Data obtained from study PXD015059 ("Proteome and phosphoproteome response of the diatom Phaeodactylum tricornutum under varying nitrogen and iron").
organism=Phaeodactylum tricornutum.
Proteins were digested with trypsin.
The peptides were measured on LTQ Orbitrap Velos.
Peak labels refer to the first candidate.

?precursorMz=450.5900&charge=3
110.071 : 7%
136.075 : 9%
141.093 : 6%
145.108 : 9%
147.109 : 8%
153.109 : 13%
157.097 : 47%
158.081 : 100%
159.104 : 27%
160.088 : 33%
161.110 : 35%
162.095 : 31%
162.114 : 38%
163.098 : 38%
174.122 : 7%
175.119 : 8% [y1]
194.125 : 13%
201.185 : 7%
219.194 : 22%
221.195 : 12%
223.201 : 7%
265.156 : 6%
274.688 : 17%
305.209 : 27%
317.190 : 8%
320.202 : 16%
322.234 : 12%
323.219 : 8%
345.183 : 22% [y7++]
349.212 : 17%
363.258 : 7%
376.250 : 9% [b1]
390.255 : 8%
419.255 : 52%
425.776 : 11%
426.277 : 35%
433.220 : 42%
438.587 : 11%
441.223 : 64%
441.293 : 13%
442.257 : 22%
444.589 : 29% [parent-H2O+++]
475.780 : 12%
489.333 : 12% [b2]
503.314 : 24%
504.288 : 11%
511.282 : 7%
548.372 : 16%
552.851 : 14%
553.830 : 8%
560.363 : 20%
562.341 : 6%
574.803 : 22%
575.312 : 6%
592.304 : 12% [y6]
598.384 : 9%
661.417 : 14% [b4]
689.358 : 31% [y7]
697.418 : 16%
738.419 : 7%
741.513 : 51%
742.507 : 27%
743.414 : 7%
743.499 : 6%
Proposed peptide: (itraq8)-AIATPSAATSR
Reliability: probable
Explained intensity: 11% | Cleavages seen: 5 of 10 | Protein: Protein CASP (PHATR_44086, B5Y5A9) | Protein positions: 540-550 | Protein's organism: Phaeodactylum tricornutum | Precursor neutral mass: 1348.748 Da